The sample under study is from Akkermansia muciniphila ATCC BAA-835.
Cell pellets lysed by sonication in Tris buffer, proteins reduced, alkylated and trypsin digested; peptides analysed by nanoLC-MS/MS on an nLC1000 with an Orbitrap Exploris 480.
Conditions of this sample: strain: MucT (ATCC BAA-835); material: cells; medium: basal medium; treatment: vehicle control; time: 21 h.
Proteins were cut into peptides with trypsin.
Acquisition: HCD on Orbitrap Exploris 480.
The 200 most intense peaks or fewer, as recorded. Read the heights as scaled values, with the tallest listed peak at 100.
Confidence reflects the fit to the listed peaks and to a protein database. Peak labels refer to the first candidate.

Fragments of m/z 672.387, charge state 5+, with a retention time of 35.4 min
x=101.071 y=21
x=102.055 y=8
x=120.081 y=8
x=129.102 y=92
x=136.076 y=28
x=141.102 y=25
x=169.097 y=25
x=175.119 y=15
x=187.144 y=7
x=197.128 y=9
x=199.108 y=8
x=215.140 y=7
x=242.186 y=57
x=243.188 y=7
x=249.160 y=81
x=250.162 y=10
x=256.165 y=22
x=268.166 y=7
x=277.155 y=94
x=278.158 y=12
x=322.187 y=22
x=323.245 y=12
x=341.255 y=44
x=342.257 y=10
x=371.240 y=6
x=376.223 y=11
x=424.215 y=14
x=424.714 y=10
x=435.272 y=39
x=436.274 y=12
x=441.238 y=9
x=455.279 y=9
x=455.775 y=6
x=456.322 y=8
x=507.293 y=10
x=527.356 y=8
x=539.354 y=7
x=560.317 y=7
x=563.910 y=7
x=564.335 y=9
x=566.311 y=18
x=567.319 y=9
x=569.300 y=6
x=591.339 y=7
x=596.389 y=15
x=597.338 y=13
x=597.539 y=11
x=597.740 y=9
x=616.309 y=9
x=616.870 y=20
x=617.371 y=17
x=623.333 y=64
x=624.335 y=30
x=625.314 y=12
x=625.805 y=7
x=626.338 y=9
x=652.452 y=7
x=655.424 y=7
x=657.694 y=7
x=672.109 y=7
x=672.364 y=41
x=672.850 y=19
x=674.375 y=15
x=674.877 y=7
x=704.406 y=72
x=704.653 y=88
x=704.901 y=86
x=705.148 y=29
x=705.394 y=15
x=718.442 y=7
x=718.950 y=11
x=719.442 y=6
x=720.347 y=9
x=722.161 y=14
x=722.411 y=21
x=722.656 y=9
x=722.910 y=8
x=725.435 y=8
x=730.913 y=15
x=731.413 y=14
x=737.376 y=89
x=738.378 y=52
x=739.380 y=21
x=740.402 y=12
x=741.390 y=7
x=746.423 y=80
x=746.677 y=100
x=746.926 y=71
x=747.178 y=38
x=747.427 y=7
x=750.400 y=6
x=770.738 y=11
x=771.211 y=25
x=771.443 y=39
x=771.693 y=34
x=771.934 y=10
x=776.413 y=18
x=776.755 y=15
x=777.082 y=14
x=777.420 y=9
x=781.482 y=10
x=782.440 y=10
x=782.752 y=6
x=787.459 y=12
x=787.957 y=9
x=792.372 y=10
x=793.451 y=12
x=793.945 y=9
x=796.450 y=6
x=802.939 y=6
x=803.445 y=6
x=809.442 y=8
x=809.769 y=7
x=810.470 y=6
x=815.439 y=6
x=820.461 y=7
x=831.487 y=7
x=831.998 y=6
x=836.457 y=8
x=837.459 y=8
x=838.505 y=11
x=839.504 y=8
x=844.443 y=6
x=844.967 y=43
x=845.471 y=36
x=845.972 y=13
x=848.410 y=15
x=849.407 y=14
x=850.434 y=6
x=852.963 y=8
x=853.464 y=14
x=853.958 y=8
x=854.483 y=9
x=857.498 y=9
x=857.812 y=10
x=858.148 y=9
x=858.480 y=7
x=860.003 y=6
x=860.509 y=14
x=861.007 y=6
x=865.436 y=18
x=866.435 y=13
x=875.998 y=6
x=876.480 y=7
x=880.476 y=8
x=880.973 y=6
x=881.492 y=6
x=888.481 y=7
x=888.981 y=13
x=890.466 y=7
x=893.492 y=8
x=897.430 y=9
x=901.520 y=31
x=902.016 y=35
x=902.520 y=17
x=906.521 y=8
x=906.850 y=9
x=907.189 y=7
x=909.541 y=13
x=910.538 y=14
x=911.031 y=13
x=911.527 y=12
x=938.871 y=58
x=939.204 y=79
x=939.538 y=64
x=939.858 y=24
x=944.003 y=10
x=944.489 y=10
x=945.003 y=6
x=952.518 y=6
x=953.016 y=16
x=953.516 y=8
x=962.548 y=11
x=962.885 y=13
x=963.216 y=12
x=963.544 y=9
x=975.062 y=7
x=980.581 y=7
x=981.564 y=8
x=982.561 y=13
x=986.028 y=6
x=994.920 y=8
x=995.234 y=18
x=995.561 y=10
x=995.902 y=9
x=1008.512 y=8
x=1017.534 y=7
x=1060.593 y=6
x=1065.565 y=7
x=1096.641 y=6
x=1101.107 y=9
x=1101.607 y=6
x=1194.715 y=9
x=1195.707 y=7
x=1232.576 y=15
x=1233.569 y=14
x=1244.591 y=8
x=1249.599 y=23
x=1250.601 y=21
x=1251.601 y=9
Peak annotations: 175.119 -> y(1) +R | 371.240 -> y(3) +PV | 596.389 -> y(5) +PK | 725.435 -> y(6) +E | 982.561 -> y(8) +EK | 560.317 -> y(9)^2 +H | 616.870 -> y(10)^2 +L | 674.375 -> y(11)^2 +D | 730.913 -> y(12)^2 +L | 787.459 -> y(13)^2 +I | 844.967 -> y(14)^2 +D | 1101.107 -> y(19)^2 | 857.498 -> y(22)^3 +LKK | 906.521 -> y(23)^3 +F | 938.871 -> y(24)^3 +P | 962.548 -> y(25)^3 +A | 277.155 -> b(2) +LY | 376.223 -> b(3) +V | 901.520 -> b(8) | 722.411 -> y(12)-17^2 | 836.457 -> y(14)-17^2 | 249.160 -> a(2) | 268.166 -> internal VPA | 102.055 -> E immonium | 120.081 -> F immonium | 136.076 -> Y immonium | 250.162 -> a(2) 13C | 278.158 -> b(2) 13C | 617.371 -> y(10)^2 13C | 674.877 -> y(11)^2 13C | 722.910 -> y(12)-17^2 13C | 731.413 -> y(12)^2 13C | 787.957 -> y(13)^2 13C | 845.471 -> y(14)^2 13C | 845.972 -> y(14)^2 13C2 | 902.520 -> b(8) 13C | 906.850 -> y(23)^3 13C | 907.189 -> y(23)^3 13C2 | 939.204 -> y(24)^3 13C | 939.538 -> y(24)^3 13C2 | 962.885 -> y(25)^3 13C | 963.216 -> y(25)^3 13C2 | 963.544 -> y(25)^3 13C3 | 1101.607 -> y(19)^2 13C
Leading candidate: LYVPAPFLKKGENVIDILDLHEKEPKPVR [99%]
Chemical formula: C157H253N39O42
Share of listed intensity explained: 26%
Cleavages seen: 19 of 28
Protein: Beta-galactosidase (Amuc_0771, B2UQ71)
Neutral mass: 3356.899 Da
Order not shown by the fragments: L1-Y2, G11-I15, E22-K23, P25-K26, P27-V28
Probably mixed in: LKVPTLEGAATIKLPEGTQNGMIFR, charge 4, m/z 671.88; its peaks: 242.186 -> b(2) | 322.187 -> y(2) | 341.255 -> b(3) | 435.272 -> y(3) | 539.354 -> b(5) | 566.311 -> y(4) | 623.333 -> y(5) | 737.376 -> y(6) | 781.482 -> b(7) | 838.505 -> b(8) | 865.436 -> y(7) | 909.541 -> b(9) | 980.581 -> b(10) | 1194.715 -> b(12) | 1249.599 -> y(11)